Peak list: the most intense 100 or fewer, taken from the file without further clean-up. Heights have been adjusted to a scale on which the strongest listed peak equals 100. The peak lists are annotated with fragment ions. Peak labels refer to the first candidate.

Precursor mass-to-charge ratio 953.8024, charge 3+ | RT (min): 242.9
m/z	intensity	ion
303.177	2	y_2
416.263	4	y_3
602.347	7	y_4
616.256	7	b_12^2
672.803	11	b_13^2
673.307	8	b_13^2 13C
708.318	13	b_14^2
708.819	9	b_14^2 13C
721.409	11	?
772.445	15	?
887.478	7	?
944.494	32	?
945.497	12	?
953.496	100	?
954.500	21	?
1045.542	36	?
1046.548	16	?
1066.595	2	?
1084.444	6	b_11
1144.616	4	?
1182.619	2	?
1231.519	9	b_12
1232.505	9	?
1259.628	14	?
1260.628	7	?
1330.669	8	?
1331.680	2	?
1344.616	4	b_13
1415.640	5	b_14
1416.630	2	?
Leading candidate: GANSNMHATEAFLALADATGNSLWLQR (strong)
Modified residues: none
Taxon: Pseudomonas putida
Stretches of unproven order: G1-A11, L15-L23, Q26-R27

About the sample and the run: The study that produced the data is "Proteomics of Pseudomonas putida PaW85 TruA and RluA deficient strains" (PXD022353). Taxon: Pseudomonas putida KT2440. Experimental condition: strain: PaW85 (KT2440 isogenic); material: whole cells; genotype: wild type; medium: M9 glucose + casamino acids; time: mid-log phase. The enzyme used for digestion was trypsin. MS used: LTQ Orbitrap XL.